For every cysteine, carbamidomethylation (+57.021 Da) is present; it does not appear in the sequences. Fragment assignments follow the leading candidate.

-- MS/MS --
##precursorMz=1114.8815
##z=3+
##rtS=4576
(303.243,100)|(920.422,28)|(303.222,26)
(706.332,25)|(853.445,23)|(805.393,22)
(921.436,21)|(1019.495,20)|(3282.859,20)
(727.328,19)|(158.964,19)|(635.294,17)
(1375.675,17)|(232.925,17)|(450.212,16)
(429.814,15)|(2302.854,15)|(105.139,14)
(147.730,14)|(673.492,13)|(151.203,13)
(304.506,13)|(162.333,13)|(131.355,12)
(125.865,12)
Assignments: 450.212 [y4], 635.294 [y6], 706.332 [y7], 805.393 [y8], 920.422 [y9], 1019.495 [y10], 1375.675 [y14], 853.445 [b8]
Likeliest peptide: LTDAPNLQPGDAVTADIFQAGDLVDVAGQSMGR
Estimated probability: 90%
Elemental formula: C142H228N40O51S
Error: +0.9 ppm
Bond coverage: 8 of 32
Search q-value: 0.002
From protein: Large ribosomal subunit protein uL3 (rplC, P73320)
Species: Synechocystis sp.

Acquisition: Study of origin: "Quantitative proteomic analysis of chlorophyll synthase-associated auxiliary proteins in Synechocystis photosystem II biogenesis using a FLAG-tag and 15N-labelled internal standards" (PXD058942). Material from Synechocystis sp. PCC 6803 was analysed. Digestion protease: trypsin. Measurements were performed with Q Exactive HF as the instrument.